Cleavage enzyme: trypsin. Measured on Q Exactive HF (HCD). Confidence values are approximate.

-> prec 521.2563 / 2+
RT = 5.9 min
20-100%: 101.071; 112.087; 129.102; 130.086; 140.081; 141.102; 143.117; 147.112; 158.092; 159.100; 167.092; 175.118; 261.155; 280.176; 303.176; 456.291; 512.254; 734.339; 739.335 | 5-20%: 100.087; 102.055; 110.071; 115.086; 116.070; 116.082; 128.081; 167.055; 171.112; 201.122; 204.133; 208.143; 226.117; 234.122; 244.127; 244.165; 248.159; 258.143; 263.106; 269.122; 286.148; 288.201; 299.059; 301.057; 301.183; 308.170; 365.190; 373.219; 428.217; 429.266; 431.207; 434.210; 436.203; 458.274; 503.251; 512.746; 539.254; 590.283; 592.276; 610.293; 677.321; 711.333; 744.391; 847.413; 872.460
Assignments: 175.12 y(1) | 303.18 y(2) | 503.25 y(4) | 590.28 y(5) | 677.32 y(6) | 734.34 y(7) | 847.41 y(8) | 308.17 b(2) | 365.19 b(3) | 539.25 b(5) | 610.29 b(6) | 739.34 b(7) | 158.09 y(1)-NH3 | 286.15 y(2)-NH3 | 592.28 b(6)-H2O | 167.09 a(1) | 280.18 a(2) | 512.25 parent-H2O++ | 512.75 parent-NH3++ | 143.12 internal-IG-CO | 171.11 internal-IG | 258.14 internal-IGS | 101.07 imm(Q) | 102.06 imm(E) | 110.07 imm(H) | 112.09 imm(R-NH3)
Potential peptides:
  [Carbamidomethyl]-HIGSSAEQR (likely)
  H[Carbamidomethyl]IGSSAEQR (unlikely)
Same sequence; the site is what is uncertain.
Observed mass: 1040.498 Da